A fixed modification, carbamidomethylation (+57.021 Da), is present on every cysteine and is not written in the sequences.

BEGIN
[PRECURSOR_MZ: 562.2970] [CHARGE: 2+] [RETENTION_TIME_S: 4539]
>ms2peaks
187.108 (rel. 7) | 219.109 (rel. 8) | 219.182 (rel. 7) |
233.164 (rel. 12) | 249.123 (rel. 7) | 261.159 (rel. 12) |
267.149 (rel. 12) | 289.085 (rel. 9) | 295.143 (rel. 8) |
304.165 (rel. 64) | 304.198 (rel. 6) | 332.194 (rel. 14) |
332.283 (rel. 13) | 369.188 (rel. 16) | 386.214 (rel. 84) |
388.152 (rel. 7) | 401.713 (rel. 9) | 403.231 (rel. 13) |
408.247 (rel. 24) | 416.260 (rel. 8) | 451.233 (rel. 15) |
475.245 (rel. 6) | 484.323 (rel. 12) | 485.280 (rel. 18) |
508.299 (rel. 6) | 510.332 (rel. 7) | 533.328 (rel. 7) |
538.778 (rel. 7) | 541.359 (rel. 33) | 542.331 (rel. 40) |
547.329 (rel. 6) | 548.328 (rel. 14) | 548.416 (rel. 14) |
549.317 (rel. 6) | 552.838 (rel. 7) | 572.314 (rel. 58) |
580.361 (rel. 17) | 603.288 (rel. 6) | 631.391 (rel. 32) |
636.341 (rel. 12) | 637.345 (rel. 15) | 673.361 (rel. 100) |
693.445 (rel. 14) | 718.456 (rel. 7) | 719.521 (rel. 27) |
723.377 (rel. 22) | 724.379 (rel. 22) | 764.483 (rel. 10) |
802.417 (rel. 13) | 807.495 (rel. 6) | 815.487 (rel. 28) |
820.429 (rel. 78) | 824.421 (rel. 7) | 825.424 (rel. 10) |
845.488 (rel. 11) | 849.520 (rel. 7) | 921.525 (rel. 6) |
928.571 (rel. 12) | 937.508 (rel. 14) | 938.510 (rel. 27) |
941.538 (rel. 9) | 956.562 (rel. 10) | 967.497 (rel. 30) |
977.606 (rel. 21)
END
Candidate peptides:
1) (+43.01)-LFFTSVPGGR - near certain
PTMs: carbamylation on the N-terminus
Monoisotopic mass: 1122.5822 Da
Error: -2.4 ppm
Explained intensity: 45%
Cleavages seen: 6 of 9
Observed mass: 1122.579 Da
Order not shown by the fragments: P7-R10
Peak identities: {"673.361": "y7", "386.214": "y4", "820.429": "y8", "304.165": "b2", "572.314": "y6", "967.497": "y9", "485.280": "y5", "369.188": "y4-NH3", "451.233": "b3", "802.417": "y8-H2O", "267.149": "FF-CO internal", "401.713": "y8-H2O 2+", "295.143": "FF internal", "187.108": "SV internal", "249.123": "FT internal", "475.245": "y9-H2O 2+"}

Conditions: Organism: Homo sapiens. Digestion enzyme: trypsin. The fragments were produced by HCD.